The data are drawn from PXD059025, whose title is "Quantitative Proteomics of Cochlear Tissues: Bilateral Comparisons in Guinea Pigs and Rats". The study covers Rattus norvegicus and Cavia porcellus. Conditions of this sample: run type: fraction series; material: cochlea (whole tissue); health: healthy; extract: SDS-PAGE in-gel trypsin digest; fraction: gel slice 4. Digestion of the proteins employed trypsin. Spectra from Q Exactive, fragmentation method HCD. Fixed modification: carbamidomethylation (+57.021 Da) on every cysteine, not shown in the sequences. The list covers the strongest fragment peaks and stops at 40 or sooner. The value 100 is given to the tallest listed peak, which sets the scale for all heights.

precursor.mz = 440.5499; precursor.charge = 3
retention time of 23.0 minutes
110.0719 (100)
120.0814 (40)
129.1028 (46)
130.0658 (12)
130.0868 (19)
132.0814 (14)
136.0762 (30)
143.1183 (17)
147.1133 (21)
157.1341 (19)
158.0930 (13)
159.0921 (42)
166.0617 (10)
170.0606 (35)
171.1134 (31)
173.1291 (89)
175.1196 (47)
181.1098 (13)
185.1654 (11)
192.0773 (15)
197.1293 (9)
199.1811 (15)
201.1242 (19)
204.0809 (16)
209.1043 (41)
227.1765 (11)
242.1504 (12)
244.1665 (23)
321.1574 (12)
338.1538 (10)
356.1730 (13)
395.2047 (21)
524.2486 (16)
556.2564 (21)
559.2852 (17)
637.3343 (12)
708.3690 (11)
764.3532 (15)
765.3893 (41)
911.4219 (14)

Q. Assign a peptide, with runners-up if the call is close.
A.
- SLAHFAHSMYR, high, 99%

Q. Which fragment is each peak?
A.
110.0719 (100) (imm(H))
120.0814 (40) (imm(F))
129.1028 (46) (unknown)
130.0658 (12) (unknown)
130.0868 (19) (unknown)
132.0814 (14) (unknown)
136.0762 (30) (imm(Y))
143.1183 (17) (unknown)
147.1133 (21) (unknown)
157.1341 (19) (unknown)
158.0930 (13) (y1-NH3)
159.0921 (42) (unknown)
166.0617 (10) (unknown)
170.0606 (35) (unknown)
171.1134 (31) (unknown)
173.1291 (89) (a2)
175.1196 (47) (y1)
181.1098 (13) (internal AH-CO)
185.1654 (11) (unknown)
192.0773 (15) (unknown)
197.1293 (9) (unknown)
199.1811 (15) (unknown)
201.1242 (19) (b2)
204.0809 (16) (unknown)
209.1043 (41) (internal AH)
227.1765 (11) (unknown)
242.1504 (12) (unknown)
244.1665 (23) (a3)
321.1574 (12) (y2-NH3)
338.1538 (10) (y5-H2O++)
356.1730 (13) (internal AHF)
395.2047 (21) (unknown)
524.2486 (16) (unknown)
556.2564 (21) (y4)
559.2852 (17) (unknown)
637.3343 (12) (unknown)
708.3690 (11) (unknown)
764.3532 (15) (y6)
765.3893 (41) (unknown)
911.4219 (14) (y7)

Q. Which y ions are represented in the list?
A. y1, y4, y6 and y7.

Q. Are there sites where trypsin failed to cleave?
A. Zero missed sites.

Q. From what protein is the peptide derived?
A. Alpha-1-antiproteinase S (P22325, Cavia porcellus), residues 40 to 50; number of other genes with the same peptide: 2.